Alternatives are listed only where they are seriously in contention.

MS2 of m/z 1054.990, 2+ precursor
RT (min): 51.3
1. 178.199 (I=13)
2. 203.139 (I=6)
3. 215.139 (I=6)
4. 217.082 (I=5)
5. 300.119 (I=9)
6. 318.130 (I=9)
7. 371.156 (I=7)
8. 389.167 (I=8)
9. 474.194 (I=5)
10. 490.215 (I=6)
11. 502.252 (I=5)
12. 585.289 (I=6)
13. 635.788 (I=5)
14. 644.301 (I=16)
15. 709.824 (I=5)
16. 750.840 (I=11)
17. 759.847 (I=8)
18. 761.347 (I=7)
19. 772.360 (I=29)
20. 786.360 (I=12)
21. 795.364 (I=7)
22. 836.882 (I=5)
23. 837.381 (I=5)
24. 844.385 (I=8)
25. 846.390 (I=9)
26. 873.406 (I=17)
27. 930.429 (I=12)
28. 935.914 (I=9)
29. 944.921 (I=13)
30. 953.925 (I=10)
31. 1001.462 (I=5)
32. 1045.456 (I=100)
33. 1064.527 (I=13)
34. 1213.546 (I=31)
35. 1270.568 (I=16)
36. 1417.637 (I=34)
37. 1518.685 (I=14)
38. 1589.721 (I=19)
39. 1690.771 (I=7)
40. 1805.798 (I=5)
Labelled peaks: 203.139: y2 +LA | 1064.527: y11 | 474.194: b4 | 644.301: b6 +GL | 772.360: b7 +Q | 873.406: b8 +T | 930.429: b9 +G | 1045.456: b10 +D | 1213.546: b12 +PA | 1270.568: b13 +G | 635.788: b13++ | 1417.637: b14 +F | 1518.685: b15 +T | 759.847: b15++ | 1589.721: b16 +A | 795.364: b16++ | 1690.771: b17 +T | 1805.798: b18 +D | 953.925: b19++ +T | 502.252: y5-H2O | 750.840: b15-H2O++ | 786.360: b16-H2O++ | 836.882: b17-H2O++ | 837.381: b17-NH3++ | 944.921: b19-H2O++ | 1001.462: b20-H2O++ | 215.139: int TL | 217.082: int TD | 300.119: int TDT-H2O | 318.130: int TDT | 371.156: int TGDP | 389.167: int TATD
Candidates, best first:
1. DRDSGLQTGDPAGFTATDTLA (99%)
PTMs: none
Formula: C87H137N25O36
Monoisotopic mass: 2107.9658 Da
Explained intensity: 88%
Bond coverage: 14 of 20
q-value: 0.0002
Precursor neutral mass: 2107.965 Da

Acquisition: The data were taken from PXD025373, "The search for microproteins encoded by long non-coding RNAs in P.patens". Organism: Physcomitrium patens. The sample: material: gametophore; extract: endogenous peptides. Data were acquired on peptides that had not been treated with a protease. Data were collected with HCD fragmentation on Q Exactive HF.